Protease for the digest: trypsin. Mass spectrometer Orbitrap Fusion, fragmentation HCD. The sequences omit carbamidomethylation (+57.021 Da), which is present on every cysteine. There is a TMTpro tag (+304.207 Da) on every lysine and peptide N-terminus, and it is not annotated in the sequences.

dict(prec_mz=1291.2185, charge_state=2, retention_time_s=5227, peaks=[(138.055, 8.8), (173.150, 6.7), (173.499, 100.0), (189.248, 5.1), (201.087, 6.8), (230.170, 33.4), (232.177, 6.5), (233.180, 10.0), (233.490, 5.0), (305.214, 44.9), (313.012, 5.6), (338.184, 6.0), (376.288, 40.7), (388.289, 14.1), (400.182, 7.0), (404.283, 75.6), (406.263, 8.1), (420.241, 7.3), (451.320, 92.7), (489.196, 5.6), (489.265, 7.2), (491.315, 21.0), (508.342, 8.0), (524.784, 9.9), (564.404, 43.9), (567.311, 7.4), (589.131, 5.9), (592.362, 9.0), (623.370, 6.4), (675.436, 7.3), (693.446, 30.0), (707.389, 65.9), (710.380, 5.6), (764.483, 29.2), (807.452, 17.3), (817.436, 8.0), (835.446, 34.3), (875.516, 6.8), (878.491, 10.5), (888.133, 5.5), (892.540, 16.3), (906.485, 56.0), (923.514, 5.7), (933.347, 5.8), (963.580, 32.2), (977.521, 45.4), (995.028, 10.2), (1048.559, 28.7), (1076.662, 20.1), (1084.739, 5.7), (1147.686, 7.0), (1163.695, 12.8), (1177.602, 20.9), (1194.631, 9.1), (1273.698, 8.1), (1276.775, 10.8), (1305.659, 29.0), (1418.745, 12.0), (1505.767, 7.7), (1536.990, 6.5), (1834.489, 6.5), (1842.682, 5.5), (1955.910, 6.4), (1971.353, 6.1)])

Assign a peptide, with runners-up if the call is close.
  VSTDQAAAEQLSLAQAELK: 99%

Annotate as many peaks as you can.
201.09 [int AE], 305.21 [intact tag], 376.29 [a1], 400.18 [int AAEQ], 404.28 [b1], 451.32 [y1], 491.32 [b2], 564.40 [y2], 592.36 [b3], 675.44 [y3-H2O], 693.45 [y3], 707.39 [b4], 764.48 [y4], 807.45 [a5], 817.44 [b5-H2O], 835.45 [b5], 875.52 [y5-NH3], 878.49 [a6], 892.54 [y5], 906.49 [b6], 963.58 [y6], 977.52 [b7], 1048.56 [b8], 1076.66 [y7], 1163.70 [y8], 1177.60 [b9], 1276.78 [y9], 1305.66 [b10], 1418.75 [b11], 1505.77 [b12]

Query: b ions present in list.
b1, b2, b3, b4, b5, b6, b7, b8, b9, b10, b11 and b12.

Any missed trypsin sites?
There are none.